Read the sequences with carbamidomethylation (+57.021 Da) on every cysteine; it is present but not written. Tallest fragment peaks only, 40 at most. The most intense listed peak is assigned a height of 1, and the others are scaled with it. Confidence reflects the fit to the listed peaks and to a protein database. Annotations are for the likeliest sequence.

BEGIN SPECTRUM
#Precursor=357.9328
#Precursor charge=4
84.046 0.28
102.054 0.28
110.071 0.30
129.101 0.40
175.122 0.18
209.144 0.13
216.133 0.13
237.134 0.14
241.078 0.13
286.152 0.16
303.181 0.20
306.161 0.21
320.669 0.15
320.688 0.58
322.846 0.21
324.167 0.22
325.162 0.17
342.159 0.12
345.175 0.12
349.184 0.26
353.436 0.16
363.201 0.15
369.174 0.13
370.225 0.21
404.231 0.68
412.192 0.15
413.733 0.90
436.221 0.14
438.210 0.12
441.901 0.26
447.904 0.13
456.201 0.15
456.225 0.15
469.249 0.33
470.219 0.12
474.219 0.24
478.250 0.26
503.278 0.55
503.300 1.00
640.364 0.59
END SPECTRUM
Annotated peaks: 175.12 = y1 +R, 303.18 = y2 +Q, 404.23 = y3 +T, 503.30 = y4 +V, 640.36 = y5 +H, 320.69 = y5^2, 370.23 = y6^2 +V, 413.73 = y7^2 +S, 478.25 = y8^2 +E, 447.90 = y11^3 +KEE, 216.13 = b2 +SK, 345.18 = b3 +E, 474.22 = b4 +E, 286.15 = y2-NH3, 469.25 = y8-H2O^2, 456.20 = b4-H2O, 353.44 = parent-H2O^4, 306.16 = internal SVH-H2O, 324.17 = internal SVH, 84.05 = immonium E-H2O, 110.07 = immonium H
Candidates:
- SKEEESVHVTQR (prob. 0.99)
Modified residues: none
Formula: C58H97N19O23
Monoisotopic mass: 1427.7005 Da
Mass error: +1.1 ppm
Explained intensity: 65%
Backbone bonds with an ion: 11 of 11
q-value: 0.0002
Neutral mass: 1427.702 Da
Order not fixed by the main ion series: none

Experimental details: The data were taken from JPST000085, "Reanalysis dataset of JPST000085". Taxonomy: Homo sapiens. Deep single-shot proteome profiling of a human induced pluripotent stem cell line using a two-meter monolithic silica C18 capillary column without prefractionation. There are no experimental groups; runs appear to be repeated analyses of three samples. Sample details: strain: 585A1 induced pluripotent stem cell line; material: cells. Proteolysis: trypsin. Instrument: TripleTOF 5600.